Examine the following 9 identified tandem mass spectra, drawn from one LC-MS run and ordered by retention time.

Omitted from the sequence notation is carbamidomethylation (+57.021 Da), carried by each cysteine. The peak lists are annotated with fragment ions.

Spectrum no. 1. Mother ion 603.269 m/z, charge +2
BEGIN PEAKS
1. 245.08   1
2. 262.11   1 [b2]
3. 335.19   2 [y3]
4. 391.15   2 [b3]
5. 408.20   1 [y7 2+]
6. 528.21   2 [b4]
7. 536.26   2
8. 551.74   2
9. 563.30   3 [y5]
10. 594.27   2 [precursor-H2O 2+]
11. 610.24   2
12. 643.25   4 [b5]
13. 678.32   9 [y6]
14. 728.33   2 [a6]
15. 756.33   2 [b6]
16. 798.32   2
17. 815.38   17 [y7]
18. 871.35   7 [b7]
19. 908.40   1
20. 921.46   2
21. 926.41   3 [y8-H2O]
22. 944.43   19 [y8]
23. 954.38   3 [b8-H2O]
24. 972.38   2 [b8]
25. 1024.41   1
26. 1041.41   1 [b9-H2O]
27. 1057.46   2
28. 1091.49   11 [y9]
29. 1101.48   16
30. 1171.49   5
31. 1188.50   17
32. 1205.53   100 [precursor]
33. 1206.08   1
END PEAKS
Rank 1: NFEHDLDTSK
Chance of being right: 99%
Explained intensity: 78%; Observed mass: 1204.523 Da

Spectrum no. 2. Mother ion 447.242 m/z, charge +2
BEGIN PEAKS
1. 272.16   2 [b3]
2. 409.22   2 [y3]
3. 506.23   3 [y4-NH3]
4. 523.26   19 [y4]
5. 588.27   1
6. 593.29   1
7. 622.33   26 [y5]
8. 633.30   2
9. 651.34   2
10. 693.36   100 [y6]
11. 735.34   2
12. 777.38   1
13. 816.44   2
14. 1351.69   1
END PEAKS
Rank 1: SLAVNYAR
Chance of being right: 99%
Explained intensity: 93%; Observed mass: 892.469 Da

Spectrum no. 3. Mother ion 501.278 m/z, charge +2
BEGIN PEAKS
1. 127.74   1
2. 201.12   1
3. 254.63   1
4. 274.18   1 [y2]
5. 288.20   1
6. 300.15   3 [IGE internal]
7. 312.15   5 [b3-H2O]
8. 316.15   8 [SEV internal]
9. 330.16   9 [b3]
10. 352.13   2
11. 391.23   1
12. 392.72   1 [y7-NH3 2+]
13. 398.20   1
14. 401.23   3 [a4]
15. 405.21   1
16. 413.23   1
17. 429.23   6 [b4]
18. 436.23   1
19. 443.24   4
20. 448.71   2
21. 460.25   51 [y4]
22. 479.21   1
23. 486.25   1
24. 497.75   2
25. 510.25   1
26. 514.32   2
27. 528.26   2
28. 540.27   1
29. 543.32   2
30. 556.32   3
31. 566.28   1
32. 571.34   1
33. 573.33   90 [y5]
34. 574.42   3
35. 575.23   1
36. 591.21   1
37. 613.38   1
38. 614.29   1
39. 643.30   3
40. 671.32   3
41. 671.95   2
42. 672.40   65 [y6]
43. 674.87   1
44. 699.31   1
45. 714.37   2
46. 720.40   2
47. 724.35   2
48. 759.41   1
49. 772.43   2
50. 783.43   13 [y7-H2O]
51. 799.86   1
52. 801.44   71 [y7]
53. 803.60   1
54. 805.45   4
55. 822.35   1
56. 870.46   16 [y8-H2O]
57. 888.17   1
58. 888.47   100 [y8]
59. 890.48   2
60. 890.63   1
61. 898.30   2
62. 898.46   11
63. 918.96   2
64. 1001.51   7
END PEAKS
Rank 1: LSEVIGEVR
Chance of being right: 99%
Explained intensity: 82%; Observed mass: 1000.541 Da

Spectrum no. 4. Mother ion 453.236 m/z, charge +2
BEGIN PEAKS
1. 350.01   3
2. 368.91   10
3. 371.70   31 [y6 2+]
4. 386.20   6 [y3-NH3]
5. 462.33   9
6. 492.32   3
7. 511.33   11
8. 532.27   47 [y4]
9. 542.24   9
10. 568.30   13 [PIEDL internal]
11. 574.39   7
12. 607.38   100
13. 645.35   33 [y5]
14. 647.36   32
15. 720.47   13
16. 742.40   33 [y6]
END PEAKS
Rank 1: YPIEDLR
Chance of being right: 90%
Explained intensity: 45%; Observed mass: 904.457 Da

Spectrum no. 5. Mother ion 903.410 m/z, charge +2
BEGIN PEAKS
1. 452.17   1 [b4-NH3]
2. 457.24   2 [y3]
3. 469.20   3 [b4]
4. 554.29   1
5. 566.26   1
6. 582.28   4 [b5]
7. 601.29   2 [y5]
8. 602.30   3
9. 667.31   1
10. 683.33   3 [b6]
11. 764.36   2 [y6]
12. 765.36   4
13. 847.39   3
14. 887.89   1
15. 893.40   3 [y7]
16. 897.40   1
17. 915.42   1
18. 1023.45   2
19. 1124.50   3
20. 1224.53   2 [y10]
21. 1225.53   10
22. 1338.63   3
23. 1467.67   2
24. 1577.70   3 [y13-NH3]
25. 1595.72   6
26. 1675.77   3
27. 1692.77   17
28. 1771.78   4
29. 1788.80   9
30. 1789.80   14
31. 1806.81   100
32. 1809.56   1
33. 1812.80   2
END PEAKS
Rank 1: NPQEITTEEYGSFYK
Chance of being right: 90%
Explained intensity: 11%; Observed mass: 1804.805 Da

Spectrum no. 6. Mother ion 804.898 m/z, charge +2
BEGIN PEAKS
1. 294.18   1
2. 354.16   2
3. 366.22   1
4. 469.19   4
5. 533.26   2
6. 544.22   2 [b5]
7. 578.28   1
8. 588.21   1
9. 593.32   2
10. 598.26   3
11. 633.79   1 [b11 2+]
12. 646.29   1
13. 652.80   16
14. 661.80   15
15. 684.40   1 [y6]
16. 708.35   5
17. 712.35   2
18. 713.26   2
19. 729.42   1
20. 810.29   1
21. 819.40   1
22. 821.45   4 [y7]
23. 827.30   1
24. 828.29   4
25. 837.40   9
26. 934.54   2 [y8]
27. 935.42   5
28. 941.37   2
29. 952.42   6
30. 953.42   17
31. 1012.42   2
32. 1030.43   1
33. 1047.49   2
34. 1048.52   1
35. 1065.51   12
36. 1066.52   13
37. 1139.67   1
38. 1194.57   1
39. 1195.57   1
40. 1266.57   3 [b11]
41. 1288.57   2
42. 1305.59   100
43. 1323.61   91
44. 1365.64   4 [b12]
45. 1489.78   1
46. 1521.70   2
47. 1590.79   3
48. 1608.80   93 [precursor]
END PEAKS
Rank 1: ADDLEMIHNNIVPK
Chance of being right: 90%
Explained intensity: 25%; Observed mass: 1607.781 Da

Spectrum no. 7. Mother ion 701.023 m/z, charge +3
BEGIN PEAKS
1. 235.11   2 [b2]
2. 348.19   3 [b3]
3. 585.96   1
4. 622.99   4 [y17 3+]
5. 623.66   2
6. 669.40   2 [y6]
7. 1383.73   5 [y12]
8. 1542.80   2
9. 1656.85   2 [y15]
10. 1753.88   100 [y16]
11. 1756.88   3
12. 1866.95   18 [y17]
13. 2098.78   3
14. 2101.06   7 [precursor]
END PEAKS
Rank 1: AYLPDGTPNPDYKPGLLNR
Chance of being right: 90%
Explained intensity: 93%; Observed mass: 2100.047 Da

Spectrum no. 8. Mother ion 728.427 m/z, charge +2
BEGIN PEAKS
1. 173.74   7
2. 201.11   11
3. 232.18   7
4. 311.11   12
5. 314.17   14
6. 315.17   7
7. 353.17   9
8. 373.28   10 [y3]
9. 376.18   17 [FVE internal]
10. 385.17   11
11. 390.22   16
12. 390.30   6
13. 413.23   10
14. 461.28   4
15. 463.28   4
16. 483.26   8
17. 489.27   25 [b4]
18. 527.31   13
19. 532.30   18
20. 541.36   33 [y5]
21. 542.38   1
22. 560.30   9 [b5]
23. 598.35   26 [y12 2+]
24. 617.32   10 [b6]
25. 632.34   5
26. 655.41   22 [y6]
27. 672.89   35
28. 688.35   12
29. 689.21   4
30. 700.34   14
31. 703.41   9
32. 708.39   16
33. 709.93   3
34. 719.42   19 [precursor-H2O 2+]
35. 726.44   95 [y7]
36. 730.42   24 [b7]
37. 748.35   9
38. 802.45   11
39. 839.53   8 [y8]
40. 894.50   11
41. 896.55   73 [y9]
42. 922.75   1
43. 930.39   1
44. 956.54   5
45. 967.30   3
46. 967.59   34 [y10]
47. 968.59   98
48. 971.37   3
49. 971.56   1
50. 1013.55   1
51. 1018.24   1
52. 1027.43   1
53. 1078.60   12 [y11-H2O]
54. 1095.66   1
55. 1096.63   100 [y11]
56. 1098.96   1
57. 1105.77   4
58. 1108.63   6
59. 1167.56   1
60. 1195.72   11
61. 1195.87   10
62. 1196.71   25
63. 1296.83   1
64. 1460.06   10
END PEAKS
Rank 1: LFVEAGLANPALLK
Chance of being right: 99%
Explained intensity: 52%; Observed mass: 1454.839 Da

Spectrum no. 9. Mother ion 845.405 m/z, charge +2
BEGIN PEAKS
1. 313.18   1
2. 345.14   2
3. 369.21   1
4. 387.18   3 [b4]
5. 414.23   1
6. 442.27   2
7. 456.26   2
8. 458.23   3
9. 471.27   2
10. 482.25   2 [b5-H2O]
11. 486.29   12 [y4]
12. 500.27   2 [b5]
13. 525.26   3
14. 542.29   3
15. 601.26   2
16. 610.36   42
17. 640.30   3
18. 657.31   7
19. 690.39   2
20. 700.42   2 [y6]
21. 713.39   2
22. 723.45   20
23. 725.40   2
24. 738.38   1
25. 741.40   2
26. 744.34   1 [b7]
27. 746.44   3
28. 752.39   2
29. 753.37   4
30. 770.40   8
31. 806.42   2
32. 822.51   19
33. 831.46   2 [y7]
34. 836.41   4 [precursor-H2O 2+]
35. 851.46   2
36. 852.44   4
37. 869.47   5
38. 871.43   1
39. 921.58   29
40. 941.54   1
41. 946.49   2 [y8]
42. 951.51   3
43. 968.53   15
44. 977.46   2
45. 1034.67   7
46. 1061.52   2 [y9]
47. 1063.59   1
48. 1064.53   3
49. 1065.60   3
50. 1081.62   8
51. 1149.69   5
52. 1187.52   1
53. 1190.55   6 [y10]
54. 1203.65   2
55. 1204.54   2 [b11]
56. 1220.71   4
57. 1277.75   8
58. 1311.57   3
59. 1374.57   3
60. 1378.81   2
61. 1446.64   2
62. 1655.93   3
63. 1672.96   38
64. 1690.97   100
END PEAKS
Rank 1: GLDTIEDDMTIPLEK
Chance of being right: 90%
Explained intensity: 9%; Observed mass: 1688.795 Da
Probable second peptide in the scan: QALTGADIVVIPAGIPR/2 at m/z 845.99, with b6 542.29, y6 610.36, b7 657.31, y7 723.45, b8 770.40, y8 822.51, b9 869.47, y9 921.58, b10 968.53, y10 1034.67, b11 1081.62, y11 1149.69, y13 1277.75

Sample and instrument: The biological material was derived from Periconia digitata. The sample: strain: Y3 (CNCM I-4278); material: mycelium. Digestion enzyme: trypsin. The spectra were recorded on timsTOF Pro.